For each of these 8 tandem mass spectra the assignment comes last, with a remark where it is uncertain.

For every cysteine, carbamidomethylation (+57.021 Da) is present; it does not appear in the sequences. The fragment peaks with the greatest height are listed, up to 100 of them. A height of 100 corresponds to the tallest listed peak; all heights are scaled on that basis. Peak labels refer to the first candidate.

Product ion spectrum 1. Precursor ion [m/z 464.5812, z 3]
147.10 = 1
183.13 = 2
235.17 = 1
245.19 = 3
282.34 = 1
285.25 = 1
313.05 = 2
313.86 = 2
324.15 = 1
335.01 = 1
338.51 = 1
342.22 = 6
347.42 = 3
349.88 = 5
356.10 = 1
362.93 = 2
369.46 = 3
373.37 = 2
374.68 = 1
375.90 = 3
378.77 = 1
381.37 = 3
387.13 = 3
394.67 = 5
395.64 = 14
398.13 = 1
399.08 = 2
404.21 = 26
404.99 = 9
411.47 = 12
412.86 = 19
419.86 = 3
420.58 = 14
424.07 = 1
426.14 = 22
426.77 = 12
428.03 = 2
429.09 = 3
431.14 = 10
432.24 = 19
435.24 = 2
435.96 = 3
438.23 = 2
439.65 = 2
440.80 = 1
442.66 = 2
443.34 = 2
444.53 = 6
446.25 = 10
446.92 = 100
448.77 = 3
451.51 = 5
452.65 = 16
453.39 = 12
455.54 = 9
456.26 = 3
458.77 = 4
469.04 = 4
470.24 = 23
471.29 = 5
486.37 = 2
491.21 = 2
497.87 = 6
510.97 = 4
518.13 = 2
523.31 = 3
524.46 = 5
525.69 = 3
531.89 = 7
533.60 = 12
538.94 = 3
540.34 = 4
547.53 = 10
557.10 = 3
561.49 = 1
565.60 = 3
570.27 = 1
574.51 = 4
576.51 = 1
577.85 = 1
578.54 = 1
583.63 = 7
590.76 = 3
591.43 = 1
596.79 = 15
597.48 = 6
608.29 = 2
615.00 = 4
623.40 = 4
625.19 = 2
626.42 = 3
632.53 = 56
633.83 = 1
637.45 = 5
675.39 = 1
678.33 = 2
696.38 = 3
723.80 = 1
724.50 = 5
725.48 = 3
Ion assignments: [(470.24, "y4"), (426.77, "y7^2+"), (547.53, "y10^2+"), (596.79, "y11^2+"), (632.53, "y12^2+"), (540.34, "b6"), (412.86, "b9-H3PO4^2+"), (574.51, "b12-H3PO4^2+"), (432.24, "prec-H3PO4^3+"), (471.29, "y4 13C")]
Best hit: KAVVAAKSS[+79.9663]PPEK, probability 0.70 / KAVVAAKS[+79.9663]SPPEK, probability 0.25

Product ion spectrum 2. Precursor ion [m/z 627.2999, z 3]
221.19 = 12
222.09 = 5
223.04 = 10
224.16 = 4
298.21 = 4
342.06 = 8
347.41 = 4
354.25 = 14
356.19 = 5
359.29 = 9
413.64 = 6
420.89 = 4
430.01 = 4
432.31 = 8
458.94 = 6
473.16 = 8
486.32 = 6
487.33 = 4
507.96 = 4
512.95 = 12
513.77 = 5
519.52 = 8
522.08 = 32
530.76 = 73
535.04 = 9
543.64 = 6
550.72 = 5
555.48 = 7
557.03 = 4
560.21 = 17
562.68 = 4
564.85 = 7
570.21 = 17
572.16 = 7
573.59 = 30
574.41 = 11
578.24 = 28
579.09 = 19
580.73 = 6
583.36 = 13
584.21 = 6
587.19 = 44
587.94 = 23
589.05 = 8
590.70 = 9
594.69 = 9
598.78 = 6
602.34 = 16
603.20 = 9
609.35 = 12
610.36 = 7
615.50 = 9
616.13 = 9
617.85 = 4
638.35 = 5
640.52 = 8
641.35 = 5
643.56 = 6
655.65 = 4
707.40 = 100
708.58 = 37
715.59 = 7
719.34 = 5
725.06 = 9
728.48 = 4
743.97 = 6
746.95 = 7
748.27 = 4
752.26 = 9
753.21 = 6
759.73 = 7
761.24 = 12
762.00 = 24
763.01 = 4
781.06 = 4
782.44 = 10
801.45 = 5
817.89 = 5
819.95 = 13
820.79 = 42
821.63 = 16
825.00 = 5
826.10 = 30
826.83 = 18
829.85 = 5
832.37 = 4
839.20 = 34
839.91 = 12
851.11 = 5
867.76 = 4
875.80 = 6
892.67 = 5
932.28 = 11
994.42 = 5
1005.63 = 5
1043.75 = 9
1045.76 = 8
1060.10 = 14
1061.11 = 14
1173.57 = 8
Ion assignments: [(432.31, "y4"), (560.21, "y5"), (707.40, "y6"), (354.25, "y6^2+"), (820.79, "y7"), (1005.63, "y9"), (583.36, "y10^2+"), (826.10, "y14^2+"), (359.29, "b3"), (602.34, "b5"), (530.76, "b9^2+"), (1173.57, "b10"), (587.19, "b10^2+"), (725.06, "b12^2+"), (782.44, "b13^2+"), (839.20, "b14^2+"), (342.06, "b3-NH3"), (578.24, "b10-H2O^2+"), (708.58, "y6 13C"), (821.63, "y7 13C")]
Best hit: DNEDKICNALFQDLGK, probability 0.99
PTMs: only the fixed ones

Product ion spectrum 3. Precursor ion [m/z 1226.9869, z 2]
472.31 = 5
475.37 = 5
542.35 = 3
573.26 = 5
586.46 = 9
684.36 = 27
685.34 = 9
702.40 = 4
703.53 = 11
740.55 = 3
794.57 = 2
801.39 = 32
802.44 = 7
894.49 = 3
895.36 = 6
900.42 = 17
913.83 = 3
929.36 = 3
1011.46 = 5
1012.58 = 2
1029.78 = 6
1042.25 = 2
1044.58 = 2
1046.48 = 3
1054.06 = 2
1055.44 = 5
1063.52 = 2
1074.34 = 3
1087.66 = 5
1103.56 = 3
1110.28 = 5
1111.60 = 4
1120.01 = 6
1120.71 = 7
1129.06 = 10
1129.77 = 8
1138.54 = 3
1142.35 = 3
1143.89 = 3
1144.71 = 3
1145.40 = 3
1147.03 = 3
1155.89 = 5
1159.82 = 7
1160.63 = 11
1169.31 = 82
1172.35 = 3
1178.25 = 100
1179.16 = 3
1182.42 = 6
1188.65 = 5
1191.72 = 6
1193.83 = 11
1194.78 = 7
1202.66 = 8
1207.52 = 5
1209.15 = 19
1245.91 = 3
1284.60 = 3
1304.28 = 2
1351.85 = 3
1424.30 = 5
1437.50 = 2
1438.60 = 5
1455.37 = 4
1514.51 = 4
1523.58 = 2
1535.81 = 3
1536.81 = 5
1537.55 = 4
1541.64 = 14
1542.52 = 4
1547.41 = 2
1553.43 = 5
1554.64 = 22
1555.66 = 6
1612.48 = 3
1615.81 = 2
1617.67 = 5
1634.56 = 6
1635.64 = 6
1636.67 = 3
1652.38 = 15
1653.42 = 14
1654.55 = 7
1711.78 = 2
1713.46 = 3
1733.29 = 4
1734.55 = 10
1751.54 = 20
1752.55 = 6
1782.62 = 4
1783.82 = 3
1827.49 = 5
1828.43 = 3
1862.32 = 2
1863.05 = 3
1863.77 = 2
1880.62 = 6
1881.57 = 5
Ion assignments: [(472.31, "y4"), (573.26, "y5"), (702.40, "y6"), (801.39, "y7"), (900.42, "y8"), (1541.64, "y13"), (1612.48, "y14"), (1553.43, "b13"), (1652.38, "b14"), (1751.54, "b15"), (1880.62, "b16"), (475.37, "y5-H3PO4"), (684.36, "y6-H2O"), (703.53, "y7-H3PO4"), (1011.46, "y9-H2O"), (1046.48, "y10-H3PO4"), (1523.58, "y13-H2O"), (1514.51, "y14-H3PO4"), (1615.81, "y15-H3PO4"), (894.49, "b8-H2O"), (895.36, "b8-NH3"), (1554.64, "b14-H3PO4"), (1634.56, "b14-H2O"), (1734.55, "b15-NH3"), (1863.77, "b16-NH3"), (1178.25, "prec-H3PO4^2+"), (685.34, "y6-H2O 13C"), (1012.58, "y9-H2O 13C"), (1542.52, "y13 13C"), (1555.66, "b14-H3PO4 13C"), (1653.42, "b14 13C"), (1752.55, "b15 13C"), (1881.57, "b16 13C")]
Best hit: VFTYDNTAS[+79.9663]ETDEVVETS[+79.9663]TGK, probability 0.45 / VFTYDNTAS[+79.9663]ETDEVVETST[+79.9663]GK, probability 0.30 / VFTYDNTASET[+79.9663]DEVVETS[+79.9663]TGK, probability 0.10 / VFTYDNTASET[+79.9663]DEVVETST[+79.9663]GK, probability 0.05
From protein: Zinc finger CCCH domain-containing protein 33 (ZFN1, Q8GXX7); Protein's organism: Arabidopsis thaliana

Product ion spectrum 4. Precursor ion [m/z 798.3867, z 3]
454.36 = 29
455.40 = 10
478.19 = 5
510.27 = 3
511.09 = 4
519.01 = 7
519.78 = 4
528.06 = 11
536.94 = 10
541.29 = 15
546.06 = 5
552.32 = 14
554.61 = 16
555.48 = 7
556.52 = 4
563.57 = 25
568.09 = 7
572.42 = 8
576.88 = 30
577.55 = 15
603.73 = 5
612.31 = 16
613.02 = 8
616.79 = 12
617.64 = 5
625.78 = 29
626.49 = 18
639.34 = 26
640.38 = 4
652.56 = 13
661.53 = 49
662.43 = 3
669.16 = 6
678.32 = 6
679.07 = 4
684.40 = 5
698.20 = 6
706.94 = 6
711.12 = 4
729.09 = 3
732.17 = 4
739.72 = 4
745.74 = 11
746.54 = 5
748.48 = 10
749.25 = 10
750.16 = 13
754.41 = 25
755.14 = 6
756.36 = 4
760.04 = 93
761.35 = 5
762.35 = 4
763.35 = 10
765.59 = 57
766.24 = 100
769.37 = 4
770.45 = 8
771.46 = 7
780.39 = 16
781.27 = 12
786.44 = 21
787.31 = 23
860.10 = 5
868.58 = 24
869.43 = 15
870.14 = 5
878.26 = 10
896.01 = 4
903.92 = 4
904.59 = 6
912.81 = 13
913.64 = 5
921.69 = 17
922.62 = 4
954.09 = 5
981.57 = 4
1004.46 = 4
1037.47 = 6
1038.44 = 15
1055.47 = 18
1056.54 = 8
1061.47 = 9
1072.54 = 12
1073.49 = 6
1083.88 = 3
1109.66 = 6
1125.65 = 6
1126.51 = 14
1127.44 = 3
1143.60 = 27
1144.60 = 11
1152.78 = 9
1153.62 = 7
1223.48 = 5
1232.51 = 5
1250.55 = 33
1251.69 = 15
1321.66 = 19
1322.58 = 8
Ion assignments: [(552.32, "y4"), (639.34, "y5"), (981.57, "y8"), (1038.44, "y9"), (1250.55, "y11"), (625.78, "y11^2+"), (1321.66, "y12"), (661.53, "y12^2+"), (761.35, "y14^2+"), (1072.54, "b10"), (536.94, "b10^2+"), (1143.60, "b11"), (572.42, "b11^2+"), (678.32, "b13^2+"), (706.94, "b14^2+"), (878.26, "b17^2+"), (921.69, "b18^2+"), (454.36, "y4-H3PO4"), (541.29, "y5-H3PO4"), (770.45, "y7-H3PO4"), (576.88, "y11-H3PO4^2+"), (1004.46, "b20-H3PO4^2+"), (754.41, "b7-NH3 or b15-H2O^2+"), (765.59, "prec-H3PO4^3+"), (455.40, "y4-H3PO4 13C"), (1073.49, "b10 13C"), (1144.60, "b11 13C"), (1251.69, "y11 13C"), (1322.58, "y12 13C")]
Best hit: QKNGTQNTTVAPDGLTQSPS[+79.9663]LR, probability 0.90 / QKNGTQNTTVAPDGLTQS[+79.9663]PSLR, probability 0.10
PTMs: phosphorylation on S20; From protein: ABC transporter G family member 11 (ABCG11, Q8RXN0); Protein's organism: Arabidopsis thaliana

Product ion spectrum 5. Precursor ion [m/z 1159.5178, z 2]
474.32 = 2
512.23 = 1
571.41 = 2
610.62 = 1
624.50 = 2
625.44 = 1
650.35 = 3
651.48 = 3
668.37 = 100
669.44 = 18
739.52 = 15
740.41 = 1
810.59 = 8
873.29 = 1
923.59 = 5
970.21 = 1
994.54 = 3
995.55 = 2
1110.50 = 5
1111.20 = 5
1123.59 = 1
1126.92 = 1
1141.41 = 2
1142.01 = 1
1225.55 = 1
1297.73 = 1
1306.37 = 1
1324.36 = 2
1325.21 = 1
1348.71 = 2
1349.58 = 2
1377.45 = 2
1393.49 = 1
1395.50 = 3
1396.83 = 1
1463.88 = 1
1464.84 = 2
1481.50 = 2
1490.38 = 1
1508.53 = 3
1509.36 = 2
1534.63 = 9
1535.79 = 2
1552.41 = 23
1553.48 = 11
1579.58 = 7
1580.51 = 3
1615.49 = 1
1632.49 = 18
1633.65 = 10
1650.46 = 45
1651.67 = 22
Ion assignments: [(668.37, "y6"), (739.52, "y7"), (810.59, "y8"), (923.59, "y9"), (994.54, "y10"), (1348.71, "y13"), (1395.50, "b12"), (1508.53, "b13"), (1579.58, "b14"), (1650.46, "b15"), (650.35, "y6-H2O"), (1481.50, "b14-H3PO4"), (1632.49, "b15-H2O"), (669.44, "y6 13C"), (740.41, "y7 13C"), (995.55, "y10 13C"), (1349.58, "y13 13C"), (1509.36, "b13 13C"), (1580.51, "b14 13C")]
Best hit: TVQS[+79.9663]DDEDPWAAIAAPPPTTR, probability 0.70 / T[+79.9663]VQSDDEDPWAAIAAPPPTTR, probability 0.25

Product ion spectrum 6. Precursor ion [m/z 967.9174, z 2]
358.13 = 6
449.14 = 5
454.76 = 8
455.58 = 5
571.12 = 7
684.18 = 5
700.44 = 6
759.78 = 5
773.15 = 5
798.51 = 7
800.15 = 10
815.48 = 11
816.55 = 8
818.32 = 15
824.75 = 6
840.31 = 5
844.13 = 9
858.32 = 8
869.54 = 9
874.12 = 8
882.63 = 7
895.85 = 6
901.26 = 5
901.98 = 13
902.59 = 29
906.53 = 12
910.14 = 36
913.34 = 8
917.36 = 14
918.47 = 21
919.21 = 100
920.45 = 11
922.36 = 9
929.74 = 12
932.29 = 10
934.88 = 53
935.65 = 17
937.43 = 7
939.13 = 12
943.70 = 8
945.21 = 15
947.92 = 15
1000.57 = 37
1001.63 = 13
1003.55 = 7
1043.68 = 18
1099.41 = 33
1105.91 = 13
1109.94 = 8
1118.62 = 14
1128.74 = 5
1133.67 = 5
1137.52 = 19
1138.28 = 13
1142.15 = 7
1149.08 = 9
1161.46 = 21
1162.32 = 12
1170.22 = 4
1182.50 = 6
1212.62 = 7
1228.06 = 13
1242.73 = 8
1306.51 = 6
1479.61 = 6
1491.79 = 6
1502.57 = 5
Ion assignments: [(571.12, "y5"), (684.18, "y6"), (798.51, "y7"), (913.34, "y8"), (1000.57, "y9"), (1099.41, "y10"), (1212.62, "y11"), (874.12, "y16^2+"), (1137.52, "b11"), (1479.61, "b14"), (358.13, "y4-H3PO4"), (700.44, "y7-H3PO4"), (815.48, "y8-H3PO4"), (902.59, "y9-H3PO4"), (1502.57, "y13-NH3"), (818.32, "b8-H2O"), (917.36, "y17^2+ or b9-H2O"), (919.21, "prec-H3PO4^2+")]
Best hit: TSVAGCFLVSDNLDGGS[+79.9663]R, probability 0.99
PTMs: phosphorylation on S17

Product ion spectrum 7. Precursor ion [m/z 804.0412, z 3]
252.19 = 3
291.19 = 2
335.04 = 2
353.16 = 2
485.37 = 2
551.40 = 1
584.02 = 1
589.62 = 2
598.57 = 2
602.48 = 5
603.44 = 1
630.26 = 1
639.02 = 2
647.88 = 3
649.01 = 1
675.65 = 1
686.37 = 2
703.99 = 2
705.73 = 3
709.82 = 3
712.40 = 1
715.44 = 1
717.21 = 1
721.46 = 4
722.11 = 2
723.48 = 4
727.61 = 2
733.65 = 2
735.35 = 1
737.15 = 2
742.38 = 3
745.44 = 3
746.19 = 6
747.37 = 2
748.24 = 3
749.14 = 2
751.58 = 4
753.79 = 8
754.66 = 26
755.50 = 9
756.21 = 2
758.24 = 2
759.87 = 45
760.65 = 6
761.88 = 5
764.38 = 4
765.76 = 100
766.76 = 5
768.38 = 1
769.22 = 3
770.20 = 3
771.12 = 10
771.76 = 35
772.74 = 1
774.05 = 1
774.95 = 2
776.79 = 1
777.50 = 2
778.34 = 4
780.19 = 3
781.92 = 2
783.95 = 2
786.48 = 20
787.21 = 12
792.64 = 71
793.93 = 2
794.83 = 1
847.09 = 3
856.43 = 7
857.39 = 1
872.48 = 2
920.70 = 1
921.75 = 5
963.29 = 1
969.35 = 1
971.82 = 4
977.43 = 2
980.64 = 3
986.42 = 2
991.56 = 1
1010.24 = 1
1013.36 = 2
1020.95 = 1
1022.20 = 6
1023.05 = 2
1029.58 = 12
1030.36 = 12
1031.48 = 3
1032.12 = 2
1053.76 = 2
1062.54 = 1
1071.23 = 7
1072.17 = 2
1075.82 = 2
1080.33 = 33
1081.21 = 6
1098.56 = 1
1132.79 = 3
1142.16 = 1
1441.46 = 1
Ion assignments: [(602.48, "y5"), (921.75, "y16^2+"), (1029.58, "y18^2+"), (1080.33, "y19^2+"), (252.19, "b2"), (721.46, "b13^2+"), (1132.79, "b20^2+"), (980.64, "y18-H3PO4^2+"), (647.88, "b12-H2O^2+"), (771.76, "prec-H3PO4^3+"), (603.44, "y5 13C")]
Best hit: NHTSEIQSQSSLEISS[+79.9663]PTKEK, probability 0.85 / anything else, probability 0.15
PTMs: phosphorylation on S16

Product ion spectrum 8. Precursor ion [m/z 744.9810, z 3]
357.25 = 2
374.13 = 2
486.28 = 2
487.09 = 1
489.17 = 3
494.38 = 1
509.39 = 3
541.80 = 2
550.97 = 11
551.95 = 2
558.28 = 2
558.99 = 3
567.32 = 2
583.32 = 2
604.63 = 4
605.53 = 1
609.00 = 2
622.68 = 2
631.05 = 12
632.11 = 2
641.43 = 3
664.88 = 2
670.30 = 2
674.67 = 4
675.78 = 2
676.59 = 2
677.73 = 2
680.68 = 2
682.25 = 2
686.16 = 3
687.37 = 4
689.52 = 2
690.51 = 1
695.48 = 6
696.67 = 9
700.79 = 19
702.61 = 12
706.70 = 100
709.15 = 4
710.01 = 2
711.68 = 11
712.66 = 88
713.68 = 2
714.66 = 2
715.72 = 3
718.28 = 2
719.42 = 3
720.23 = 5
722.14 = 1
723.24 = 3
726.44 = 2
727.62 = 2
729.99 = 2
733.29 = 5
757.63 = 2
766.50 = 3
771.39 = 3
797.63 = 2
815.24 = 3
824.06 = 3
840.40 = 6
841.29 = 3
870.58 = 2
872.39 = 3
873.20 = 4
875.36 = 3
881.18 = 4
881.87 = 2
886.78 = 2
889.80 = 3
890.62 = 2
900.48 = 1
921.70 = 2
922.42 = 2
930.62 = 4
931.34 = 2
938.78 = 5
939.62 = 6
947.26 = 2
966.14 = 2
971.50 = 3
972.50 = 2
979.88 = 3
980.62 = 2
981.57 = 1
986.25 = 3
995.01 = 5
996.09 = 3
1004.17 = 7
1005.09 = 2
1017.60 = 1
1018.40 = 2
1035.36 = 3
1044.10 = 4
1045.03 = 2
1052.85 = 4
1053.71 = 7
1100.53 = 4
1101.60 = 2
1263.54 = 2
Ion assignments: [(374.13, "y3"), (489.17, "y4"), (719.42, "y6"), (702.61, "y17^3+"), (641.43, "b5"), (971.50, "b8"), (1100.53, "b9"), (550.97, "b9^2+"), (631.05, "b10^2+"), (979.88, "b16^2+"), (875.36, "y8-H3PO4"), (766.50, "b13-H3PO4^2+"), (824.06, "b14-H3PO4^2+"), (995.01, "b17-H3PO4^2+"), (696.67, "b17^3+ or y17-H2O^3+"), (712.66, "prec-H3PO4^3+"), (972.50, "b8 13C"), (1101.60, "b9 13C")]
Best hit: KLDHFVCAECSS[+79.9663]DDDVKK, probability 0.70 / KLDHFVCAECS[+79.9663]SDDDVKK, probability 0.30

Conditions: Sample organism: Arabidopsis thaliana. Proteolytic enzyme: trypsin. The experiment used LTQ Orbitrap as its mass spectrometer. The fragment scans are low resolution (about ±0.5 m/z).